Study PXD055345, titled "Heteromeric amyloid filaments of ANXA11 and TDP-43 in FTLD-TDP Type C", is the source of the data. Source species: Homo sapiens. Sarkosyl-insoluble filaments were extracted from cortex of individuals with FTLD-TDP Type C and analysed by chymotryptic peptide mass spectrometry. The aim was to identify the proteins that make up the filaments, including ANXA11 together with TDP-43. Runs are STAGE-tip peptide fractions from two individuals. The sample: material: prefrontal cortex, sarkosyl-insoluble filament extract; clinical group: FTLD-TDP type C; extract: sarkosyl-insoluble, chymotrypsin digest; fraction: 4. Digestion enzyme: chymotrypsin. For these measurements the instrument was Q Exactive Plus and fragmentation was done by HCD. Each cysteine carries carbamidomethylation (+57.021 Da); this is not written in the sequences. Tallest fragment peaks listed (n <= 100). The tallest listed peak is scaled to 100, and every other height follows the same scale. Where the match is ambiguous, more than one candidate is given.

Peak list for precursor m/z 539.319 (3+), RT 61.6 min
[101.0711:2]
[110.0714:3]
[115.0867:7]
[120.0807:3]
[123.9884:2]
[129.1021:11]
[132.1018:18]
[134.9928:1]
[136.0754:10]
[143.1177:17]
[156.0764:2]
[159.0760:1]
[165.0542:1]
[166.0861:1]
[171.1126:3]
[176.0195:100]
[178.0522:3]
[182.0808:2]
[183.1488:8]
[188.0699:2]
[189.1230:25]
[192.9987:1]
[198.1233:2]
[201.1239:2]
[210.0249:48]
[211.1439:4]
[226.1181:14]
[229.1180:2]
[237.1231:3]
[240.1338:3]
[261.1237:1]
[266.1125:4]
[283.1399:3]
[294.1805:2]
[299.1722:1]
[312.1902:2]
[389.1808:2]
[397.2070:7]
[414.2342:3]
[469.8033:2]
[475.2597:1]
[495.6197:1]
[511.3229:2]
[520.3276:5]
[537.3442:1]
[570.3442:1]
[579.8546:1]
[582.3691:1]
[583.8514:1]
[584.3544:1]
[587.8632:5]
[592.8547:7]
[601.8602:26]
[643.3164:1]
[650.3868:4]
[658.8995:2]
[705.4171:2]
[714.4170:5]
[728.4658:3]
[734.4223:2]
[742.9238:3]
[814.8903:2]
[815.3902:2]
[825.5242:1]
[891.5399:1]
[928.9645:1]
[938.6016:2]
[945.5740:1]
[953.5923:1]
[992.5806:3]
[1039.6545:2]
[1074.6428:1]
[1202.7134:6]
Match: KEKKLTPITYPQGL (high)
PTMs: none; Molecular formula: C75H126N18O21; Calculated monoisotopic mass: 1614.9345 Da; Backbone bonds with an ion: 8 of 13; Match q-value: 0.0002; Protein match: Ras-related C3 botulinum toxin substrate 1 (RAC1, P63000); Measured neutral mass: 1614.935 Da
Fragment annotation:
101.0711: imm Q
132.1018: y1
136.0754: imm Y
171.1126: y2-H2O
189.1230: y2
240.1338: b2-H2O
283.1399: PQG internal
294.1805: LTP-H2O internal
299.1722: y3-H2O
312.1902: LTP internal
389.1808: YPQ internal
397.2070: y4-NH3
414.2342: y4
469.8033: b8^2
511.3229: b9-H2O^2
520.3276: b9^2
592.8547: b10-H2O^2
601.8602: b10^2
650.3868: b11^2
705.4171: b12-H2O^2
714.4170: b12^2
728.4658: b6
742.9238: b13^2
825.5242: b7
938.6016: b8
1039.6545: b9
1202.7134: b10